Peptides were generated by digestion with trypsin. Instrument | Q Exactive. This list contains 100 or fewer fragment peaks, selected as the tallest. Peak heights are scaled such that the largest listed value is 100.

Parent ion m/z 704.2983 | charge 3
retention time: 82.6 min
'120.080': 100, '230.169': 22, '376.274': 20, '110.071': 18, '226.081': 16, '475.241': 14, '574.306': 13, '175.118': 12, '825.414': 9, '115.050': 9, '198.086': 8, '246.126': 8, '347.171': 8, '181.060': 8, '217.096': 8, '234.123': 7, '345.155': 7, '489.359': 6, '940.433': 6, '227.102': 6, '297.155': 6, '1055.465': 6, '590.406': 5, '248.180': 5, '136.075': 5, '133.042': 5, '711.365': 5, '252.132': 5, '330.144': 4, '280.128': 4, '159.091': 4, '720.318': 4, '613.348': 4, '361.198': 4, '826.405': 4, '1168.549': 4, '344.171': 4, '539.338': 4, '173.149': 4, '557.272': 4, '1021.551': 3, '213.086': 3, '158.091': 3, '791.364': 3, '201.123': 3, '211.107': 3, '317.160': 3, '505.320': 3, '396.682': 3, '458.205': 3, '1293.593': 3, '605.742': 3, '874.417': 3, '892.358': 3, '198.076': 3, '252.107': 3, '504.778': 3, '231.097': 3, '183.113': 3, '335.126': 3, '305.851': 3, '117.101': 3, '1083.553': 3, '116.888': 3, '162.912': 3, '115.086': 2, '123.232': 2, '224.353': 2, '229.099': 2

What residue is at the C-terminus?
Arginine (R).

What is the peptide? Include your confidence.
[Acetyl]-AFS[Phospho]QVQC[Carbamidomethyl]LDDNHVNWR [99%]

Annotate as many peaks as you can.
110.071 Imm-H; 120.080 Imm-F; 133.042 Imm-C(cam); 158.091 y1-NH3; 159.091 Imm-W; 175.118 y1; 252.107 int. NH; 330.144 b3-H3PO4; 344.171 y2-NH3; 361.198 y2; 458.205 b4-H3PO4; 475.241 y3; 557.272 b5-H3PO4; 574.306 y4; 711.365 y5; 720.318 b12-H3PO4++; 825.414 y6; 940.433 y7; 1055.465 y8; 1168.549 y9

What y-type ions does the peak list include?
y1, y2, y3, y4, y5, y6, y7, y8 and y9.

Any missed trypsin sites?
No, none.

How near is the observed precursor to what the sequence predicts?
With a calculated m/z of 704.2982, the error comes to +0.1 ppm.

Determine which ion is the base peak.
Ion: Imm-F. m/z: 120.080. Corresponds to the immonium ion of phenylalanine.